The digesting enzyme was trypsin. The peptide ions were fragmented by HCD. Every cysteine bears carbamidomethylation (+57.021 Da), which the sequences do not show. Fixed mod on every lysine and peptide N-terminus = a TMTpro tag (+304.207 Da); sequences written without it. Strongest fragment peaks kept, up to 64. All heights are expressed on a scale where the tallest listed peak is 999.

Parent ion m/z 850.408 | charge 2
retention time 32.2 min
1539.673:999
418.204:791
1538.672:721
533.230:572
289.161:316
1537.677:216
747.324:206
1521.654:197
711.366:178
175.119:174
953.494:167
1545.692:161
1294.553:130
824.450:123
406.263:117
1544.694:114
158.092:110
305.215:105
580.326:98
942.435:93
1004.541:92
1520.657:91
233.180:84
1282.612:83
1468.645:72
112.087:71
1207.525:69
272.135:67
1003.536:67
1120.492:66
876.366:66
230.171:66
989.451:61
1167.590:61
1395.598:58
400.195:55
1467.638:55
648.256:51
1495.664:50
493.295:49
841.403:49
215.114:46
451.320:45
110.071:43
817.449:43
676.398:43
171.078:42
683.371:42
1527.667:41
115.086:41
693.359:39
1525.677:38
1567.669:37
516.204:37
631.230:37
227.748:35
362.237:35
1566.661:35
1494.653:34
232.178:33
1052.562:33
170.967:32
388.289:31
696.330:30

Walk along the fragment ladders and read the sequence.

The precursor appears at m/z 850.408 with charge 2+; its neutral mass is 1698.801 Da.

y series, read from the C-terminus, starting from water plus a proton (19.018):
y1 175.119: +156.101 = R
y ion 289.161: +114.042 = possibly N, or G + G
y ion 418.204: +129.043 = E
y ion 533.230: +115.026 = D
y ion 648.256: +115.026 = D
y ion 747.324: +99.068 = V
y ion 876.366: +129.042 = E
y ion 989.451: +113.085 = L/I
y ion 1120.492: +131.041 = M
y ion 1207.525: +87.033 = S
y ion 1294.553: +87.028 = S
Mass difference, last y ion to MH+: 405.26 = T with the terminal +304.21

Take a proton (1.007) as the start and read the b series from the N-terminus:
b1 406.263: +405.256 = T with the terminal +304.21
b2 493.295: +87.032 = S
b3 580.326: +87.031 = S
b4 711.366: +131.040 = M
b5 824.450: +113.084 = L/I
b6 953.494: +129.044 = E
b7 1052.562: +99.068 = V
b8 1167.590: +115.028 = D
b9 1282.612: +115.022 = D

These singly charged ions give only part of the sequence: TSSMLEVDDE(114.042 Da)R. L = Leu or Ile.

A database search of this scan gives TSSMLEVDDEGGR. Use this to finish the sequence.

GG accounts for the 114.042 gap (calc. 114.043).
Whole peptide: calculated 1698.806 Da, measured 1698.801.

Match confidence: 99%
Peak identities:
y(4): 418.204
y(5): 533.230
y(3): 289.161
y(7): 747.324
b(4): 711.366
y(1): 175.119
b(6): 953.494
y(12): 1294.553
b(5): 824.450
b(1): 406.263
y(1)-NH3: 158.092
tag ion: 305.215
b(3): 580.326
b(9): 1282.612
R-NH3 immonium: 112.087
y(11): 1207.525
y(3)-NH3: 272.135
y(10): 1120.492
y(8): 876.366
y(9): 989.451
b(8): 1167.590
y(4)-H2O: 400.195
y(6): 648.256
b(2): 493.295
precursor-H2O++: 841.403
y(2)-NH3: 215.114
a(4): 683.371
b(4)-H2O: 693.359
y(5)-NH3: 516.204
y(6)-NH3: 631.230
b(7): 1052.562